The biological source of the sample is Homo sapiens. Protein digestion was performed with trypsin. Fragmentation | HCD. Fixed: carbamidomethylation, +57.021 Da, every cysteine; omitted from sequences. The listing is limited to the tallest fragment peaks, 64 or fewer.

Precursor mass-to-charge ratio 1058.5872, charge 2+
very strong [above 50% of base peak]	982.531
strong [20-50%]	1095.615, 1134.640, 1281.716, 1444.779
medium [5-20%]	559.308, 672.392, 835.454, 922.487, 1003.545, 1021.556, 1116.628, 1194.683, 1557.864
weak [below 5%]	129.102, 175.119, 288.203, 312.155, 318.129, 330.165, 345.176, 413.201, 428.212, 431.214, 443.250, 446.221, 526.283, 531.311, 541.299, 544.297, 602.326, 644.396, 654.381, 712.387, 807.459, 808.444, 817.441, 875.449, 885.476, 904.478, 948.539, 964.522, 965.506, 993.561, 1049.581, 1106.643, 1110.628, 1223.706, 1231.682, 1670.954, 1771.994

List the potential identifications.
- KTDTLLYSVLPPSVANELR (confidence 99%)

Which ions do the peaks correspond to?
y1 (175.119), y2 (288.203), y5 (602.326), y8 (885.476), y9 (982.531), y10 (1095.615), y11 (1194.683), y12 (1281.716), y13 (1444.779), y14 (1557.864), y15 (1670.954), y16 (1771.994), b3 (345.176), b4 (446.221), b5 (559.308), b6 (672.392), b7 (835.454), b8 (922.487), b9 (1021.556), b10 (1134.640), b11 (1231.682), y9-H2O (964.522), y9-NH3 (965.506), b4-H2O (428.212), b5-H2O (541.299), b6-H2O (654.381), b7-H2O (817.441), b8-H2O (904.478), b9-H2O (1003.545), b10-H2O (1116.628), a5 (531.311), a6 (644.396), a7 (807.459), a9 (993.561), a10 (1106.643), precursor-H2O 2+ (1049.581), internal DTL-H2O (312.155), internal TDT (318.129), internal DTL (330.165), internal TDTL (431.214), internal DTLL (443.250)

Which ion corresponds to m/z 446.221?
Ion: b4. m/z: 446.221. Corresponds to the first 4 residues (KTDT), charge 1+.

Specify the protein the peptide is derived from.
Guanylate cyclase soluble subunit beta-1 (GUCY1B1, Q02153), residues 389 to 407.

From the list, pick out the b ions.
b3, b4, b5, b6, b7, b8, b9, b10 and b11.